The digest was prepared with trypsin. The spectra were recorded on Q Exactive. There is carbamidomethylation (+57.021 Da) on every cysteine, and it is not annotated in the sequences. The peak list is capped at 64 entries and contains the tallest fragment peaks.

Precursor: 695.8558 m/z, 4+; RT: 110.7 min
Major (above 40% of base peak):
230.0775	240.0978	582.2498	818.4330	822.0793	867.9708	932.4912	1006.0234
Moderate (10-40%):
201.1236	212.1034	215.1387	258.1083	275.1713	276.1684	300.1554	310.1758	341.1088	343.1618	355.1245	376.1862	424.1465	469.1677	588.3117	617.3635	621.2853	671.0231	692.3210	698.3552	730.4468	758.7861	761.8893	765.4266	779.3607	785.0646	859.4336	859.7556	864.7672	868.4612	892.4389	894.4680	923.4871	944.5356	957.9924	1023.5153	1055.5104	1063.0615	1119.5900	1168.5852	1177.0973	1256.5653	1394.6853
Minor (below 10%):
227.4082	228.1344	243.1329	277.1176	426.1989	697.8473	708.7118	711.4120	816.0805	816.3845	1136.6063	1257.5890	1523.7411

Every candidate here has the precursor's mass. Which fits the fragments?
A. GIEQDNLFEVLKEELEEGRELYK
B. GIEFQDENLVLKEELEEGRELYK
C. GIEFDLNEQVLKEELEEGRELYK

Best fit: A
In terms of matched b and y ions, the counts are 18 for A, 11 for B and 11 for C.

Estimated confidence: 99%
Ion assignments:
  1006.0234 y16(2+)
  932.4912 y15(2+)
  818.4330 y13(2+)
  867.9708 y14(2+)
  671.0231 y16(3+)
  1177.0973 y19(2+)
  785.0646 y19(3+)
  761.8893 y12(2+)
  1119.5900 y18(2+)
  894.4680 y7
  1023.5153 y8
  376.1862 int(FEV)
  310.1758 y2
  765.4266 y6
  343.1618 int(DNL)
  300.1554 b3
  1394.6853 y11
  923.4871 y15-H2O(2+)
  1168.5852 y19-NH3(2+)
  698.3552 y11(2+) M+1
  708.7118 y17(3+)
  697.8473 y11(2+)
  1136.6063 y9